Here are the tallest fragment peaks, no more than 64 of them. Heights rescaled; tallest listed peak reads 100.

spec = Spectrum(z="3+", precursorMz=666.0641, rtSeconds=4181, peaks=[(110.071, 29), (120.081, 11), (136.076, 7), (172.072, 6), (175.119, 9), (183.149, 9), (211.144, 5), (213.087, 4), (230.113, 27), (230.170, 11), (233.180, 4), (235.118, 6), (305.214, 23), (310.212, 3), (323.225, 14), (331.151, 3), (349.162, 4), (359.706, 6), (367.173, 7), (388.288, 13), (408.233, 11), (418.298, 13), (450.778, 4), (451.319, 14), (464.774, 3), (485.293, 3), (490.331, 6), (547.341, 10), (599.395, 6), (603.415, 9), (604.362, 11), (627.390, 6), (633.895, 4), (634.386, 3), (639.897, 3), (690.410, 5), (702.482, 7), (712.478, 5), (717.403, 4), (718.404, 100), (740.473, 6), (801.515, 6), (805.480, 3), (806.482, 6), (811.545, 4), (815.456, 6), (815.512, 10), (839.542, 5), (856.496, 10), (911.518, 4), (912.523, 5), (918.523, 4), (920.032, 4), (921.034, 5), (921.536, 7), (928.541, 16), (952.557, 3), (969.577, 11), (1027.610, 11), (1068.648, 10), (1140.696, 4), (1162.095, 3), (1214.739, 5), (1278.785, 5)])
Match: (+304.21)-LEGNPIVLGK(+304.21)HPN
P(correct): 0.99
Other contenders: -
Modified residues: a TMTpro tag on the N-terminus and a TMTpro tag on K10; Chemical formula: C78[13C]14H152N20[15N]4O24; Theoretical neutral mass: 1995.1762 Da; Mass error: -2.9 ppm; Intensity explained: 67%; Backbone bonds with an ion: 10 of 12; From protein: Mimecan (OGN, P20774); Taxon: Homo sapiens; Measured neutral mass: 1995.170 Da; Specificity: one end was not made by the enzyme; Stretches of unproven order: G9-K10, P12-N13
Labelled peaks: [(718.404, "b4"), (110.071, "immonium H"), (230.113, "y2"), (305.214, "cleaved tag"), (928.541, "b6"), (418.298, "b1"), (604.362, "b3"), (969.577, "y6"), (1027.610, "b7"), (856.496, "y5"), (815.512, "b10++"), (1068.648, "y7"), (547.341, "b2"), (183.149, "internal PI-CO"), (603.415, "internal LGK(+304.21)"), (367.173, "y3"), (702.482, "internal VLGK(+304.21)"), (740.473, "internal LGK(+304.21)H"), (627.390, "internal GK(+304.21)H"), (172.072, "internal GN"), (235.118, "internal HP"), (490.331, "internal GK(+304.21)"), (815.456, "b5"), (211.144, "internal PI"), (690.410, "a4"), (1278.785, "y9"), (349.162, "y3-H2O"), (1140.696, "b8"), (213.087, "y2-NH3"), (911.518, "b6-NH3"), (485.293, "y6++"), (310.212, "internal PIV"), (952.557, "y6-NH3"), (639.897, "y9++")]

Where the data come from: organism=Homo sapiens. Proteins were proteolysed with trypsin. The mass spectrometer used was Orbitrap Exploris 480, with HCD as the fragmentation method.